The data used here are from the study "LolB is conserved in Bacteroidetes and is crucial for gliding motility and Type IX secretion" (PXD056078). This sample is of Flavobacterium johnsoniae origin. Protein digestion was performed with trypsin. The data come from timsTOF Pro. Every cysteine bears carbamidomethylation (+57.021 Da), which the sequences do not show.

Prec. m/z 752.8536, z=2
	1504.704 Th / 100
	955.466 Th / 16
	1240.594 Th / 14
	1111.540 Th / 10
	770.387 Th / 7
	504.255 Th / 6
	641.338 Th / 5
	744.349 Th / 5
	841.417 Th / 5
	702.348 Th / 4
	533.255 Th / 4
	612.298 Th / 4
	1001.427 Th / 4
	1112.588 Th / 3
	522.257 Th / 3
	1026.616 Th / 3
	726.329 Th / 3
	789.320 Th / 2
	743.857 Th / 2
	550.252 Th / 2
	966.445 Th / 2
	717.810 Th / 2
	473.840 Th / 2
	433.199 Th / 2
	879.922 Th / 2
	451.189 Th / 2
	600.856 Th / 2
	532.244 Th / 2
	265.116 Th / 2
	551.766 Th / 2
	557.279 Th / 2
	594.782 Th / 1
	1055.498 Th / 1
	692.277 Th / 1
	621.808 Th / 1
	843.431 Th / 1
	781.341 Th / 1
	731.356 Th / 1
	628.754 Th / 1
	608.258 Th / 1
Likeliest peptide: TYEGVNAEHETVR 99%
Chemical formula: C63H97N19O24; Calculated mass: 1503.6954 Da; Precursor mass error: -1.8 ppm; Intensity explained: 78%; Bonds covered: 8 of 12; Species: Flavobacterium johnsoniae; Precursor neutral mass: 1503.693 Da; Termini: one end was not made by the enzyme; Stretches of unproven order: T1-Y2, E10-R13
Annotated peaks:
641.338	y5
770.387	y6
841.417	y7
955.466	y8
1111.540	y10
1240.594	y11
265.116	b2
451.189	b4
550.252	b5
1001.427	b9
612.298	y11-NH3(2+)
532.244	b5-H2O
522.257	a5
743.857	prec-H2O(2+)
744.349	prec-NH3(2+)
1504.704	prec